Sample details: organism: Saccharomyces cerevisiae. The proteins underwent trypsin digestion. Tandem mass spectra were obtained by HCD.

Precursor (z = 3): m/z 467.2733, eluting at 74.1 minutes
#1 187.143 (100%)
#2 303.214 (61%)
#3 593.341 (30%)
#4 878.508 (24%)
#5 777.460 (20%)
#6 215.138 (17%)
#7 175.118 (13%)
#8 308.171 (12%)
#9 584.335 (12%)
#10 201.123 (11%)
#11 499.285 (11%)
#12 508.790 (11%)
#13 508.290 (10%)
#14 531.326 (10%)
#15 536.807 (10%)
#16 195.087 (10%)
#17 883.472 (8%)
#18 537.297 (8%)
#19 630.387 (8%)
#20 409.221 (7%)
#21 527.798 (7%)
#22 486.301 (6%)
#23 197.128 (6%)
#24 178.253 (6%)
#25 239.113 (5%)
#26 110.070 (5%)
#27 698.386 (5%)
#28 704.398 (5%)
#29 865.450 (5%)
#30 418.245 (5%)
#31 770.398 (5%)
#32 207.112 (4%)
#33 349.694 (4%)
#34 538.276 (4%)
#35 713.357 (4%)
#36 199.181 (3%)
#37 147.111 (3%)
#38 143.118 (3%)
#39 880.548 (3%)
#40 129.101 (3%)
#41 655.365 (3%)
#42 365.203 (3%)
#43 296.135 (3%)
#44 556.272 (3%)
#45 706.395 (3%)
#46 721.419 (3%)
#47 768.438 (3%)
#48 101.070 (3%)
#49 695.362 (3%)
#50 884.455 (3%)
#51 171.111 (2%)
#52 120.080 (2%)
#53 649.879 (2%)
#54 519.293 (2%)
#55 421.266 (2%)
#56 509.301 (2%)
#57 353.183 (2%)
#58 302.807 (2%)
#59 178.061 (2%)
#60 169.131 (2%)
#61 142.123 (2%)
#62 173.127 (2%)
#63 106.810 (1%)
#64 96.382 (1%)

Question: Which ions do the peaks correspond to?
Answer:
| m/z | ion |
|---|---|
| 187.143 | a2+ |
| 303.214 | y2+ |
| 593.341 | y10++ |
| 878.508 | y7+ |
| 777.460 | y6+ |
| 215.138 | b2+ |
| 175.118 | y1+ |
| 308.171 | internal LGH |
| 584.335 | y10-H2O++ |
| 499.285 | y8-H2O++ |
| 508.790 | y8++ isotope |
| 508.290 | y8++ |
| 531.326 | y4+ |
| 536.807 | y9++ |
| 195.087 | internal GH |
| 630.387 | y5+ |
| 409.221 | internal LGHT |
| 527.798 | y9-H2O++ |
| 197.128 | b2-H2O+ |
| 239.113 | internal HT |
| 110.070 | immonium H |
| 418.245 | y3+ |
| 143.118 | internal LG-CO |
| 296.135 | internal GHT |
| 171.111 | internal LG |
| 120.080 | immonium F |
| 649.879 | y11++ |

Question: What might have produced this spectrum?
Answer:
1. TILGHTFVLDKR [0.99]